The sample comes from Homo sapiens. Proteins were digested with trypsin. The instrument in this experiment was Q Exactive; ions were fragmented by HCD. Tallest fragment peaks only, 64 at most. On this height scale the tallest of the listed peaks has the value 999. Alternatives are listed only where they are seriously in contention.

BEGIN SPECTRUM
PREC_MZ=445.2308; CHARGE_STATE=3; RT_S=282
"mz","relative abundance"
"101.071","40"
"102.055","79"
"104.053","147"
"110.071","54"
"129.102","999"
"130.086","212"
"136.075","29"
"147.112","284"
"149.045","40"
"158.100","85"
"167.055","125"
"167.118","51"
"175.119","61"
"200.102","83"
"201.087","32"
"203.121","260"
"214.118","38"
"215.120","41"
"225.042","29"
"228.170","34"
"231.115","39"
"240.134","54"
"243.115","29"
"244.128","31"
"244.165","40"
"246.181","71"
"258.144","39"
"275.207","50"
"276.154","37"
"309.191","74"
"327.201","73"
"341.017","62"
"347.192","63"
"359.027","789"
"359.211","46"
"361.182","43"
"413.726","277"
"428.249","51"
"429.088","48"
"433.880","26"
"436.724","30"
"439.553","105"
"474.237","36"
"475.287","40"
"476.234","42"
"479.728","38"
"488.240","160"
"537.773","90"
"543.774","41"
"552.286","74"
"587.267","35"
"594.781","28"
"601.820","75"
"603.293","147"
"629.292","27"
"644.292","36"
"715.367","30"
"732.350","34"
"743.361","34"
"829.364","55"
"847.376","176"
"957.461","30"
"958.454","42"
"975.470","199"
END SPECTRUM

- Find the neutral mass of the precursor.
  1332.671 Da, the result of (m/z minus 1.00728) times 3.

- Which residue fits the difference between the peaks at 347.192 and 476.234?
  The observed gap, 129.042, agrees with the residue mass of glutamate (E), 129.043.

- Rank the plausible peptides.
    KMVKDQQEAEK (99%)

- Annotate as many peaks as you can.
  147.11 is y1; 276.15 is y2; 347.19 is y3; 476.23 is y4; 732.35 is y6; 847.38 is y7; 975.47 is y8; 488.24 is y8^2+; 537.77 is y9^2+; 603.29 is y10^2+; 359.21 is b3; 129.10 is y1-H2O; 130.09 is y1-NH3; 258.14 is y2-H2O; 587.27 is y5-NH3; 829.36 is y7-H2O; 957.46 is y8-H2O; 479.73 is y8-NH3^2+; 594.78 is y10-NH3^2+; 243.12 is b2-NH3; 439.55 is parent-NH3^3+; 474.24 is internal-MVKD; 101.07 is imm(Q); 102.06 is imm(E); 104.05 is imm(M)